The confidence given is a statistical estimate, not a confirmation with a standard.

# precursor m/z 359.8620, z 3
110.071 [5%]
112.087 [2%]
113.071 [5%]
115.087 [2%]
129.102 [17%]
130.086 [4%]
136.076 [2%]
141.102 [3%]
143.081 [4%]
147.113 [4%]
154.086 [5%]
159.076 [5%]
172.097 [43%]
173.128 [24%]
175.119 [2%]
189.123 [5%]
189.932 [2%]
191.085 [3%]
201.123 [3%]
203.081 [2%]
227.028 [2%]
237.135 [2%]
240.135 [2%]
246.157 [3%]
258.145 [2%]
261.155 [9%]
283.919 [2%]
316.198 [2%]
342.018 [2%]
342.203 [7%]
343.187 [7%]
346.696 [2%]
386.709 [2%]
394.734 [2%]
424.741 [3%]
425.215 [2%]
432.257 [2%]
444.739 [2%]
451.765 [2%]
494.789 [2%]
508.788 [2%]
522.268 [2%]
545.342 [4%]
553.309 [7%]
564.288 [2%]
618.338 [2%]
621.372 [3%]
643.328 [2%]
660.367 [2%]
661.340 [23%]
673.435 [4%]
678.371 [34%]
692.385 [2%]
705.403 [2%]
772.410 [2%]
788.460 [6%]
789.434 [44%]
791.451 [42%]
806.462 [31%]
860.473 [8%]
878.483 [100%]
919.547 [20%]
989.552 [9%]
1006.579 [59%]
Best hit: ASMDKLREK
ID confidence: 0.90
Intensity explained: 8%
Backbone bonds with an ion: 6 of 8
Protein: Myocardial zonula adherens protein (MYZAP, P0CAP1)
Location: 201-209
Species: Homo sapiens
Ion assignments: 147.113 is y1, 432.257 is y3, 545.342 is y4, 673.435 is y5, 788.460 is y6, 394.734 is y6²⁺, 159.076 is b2, 129.102 is y1-H2O, 130.086 is y1-NH3, 258.145 is y2-H2O, 112.087 is imm R-NH3

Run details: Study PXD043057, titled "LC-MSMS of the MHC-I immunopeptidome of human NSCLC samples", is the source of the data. The biological source of the sample is Homo sapiens. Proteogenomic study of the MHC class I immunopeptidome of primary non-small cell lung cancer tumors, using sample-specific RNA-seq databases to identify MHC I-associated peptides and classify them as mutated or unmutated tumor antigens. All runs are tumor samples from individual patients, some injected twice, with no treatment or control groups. Experimental condition: material: lung tumor tissue; clinical group: non-small cell lung carcinoma; extract: MHC class I immunoprecipitation (W6/32), eluted peptides. No protease was added before measurement. Measured on orbitrap.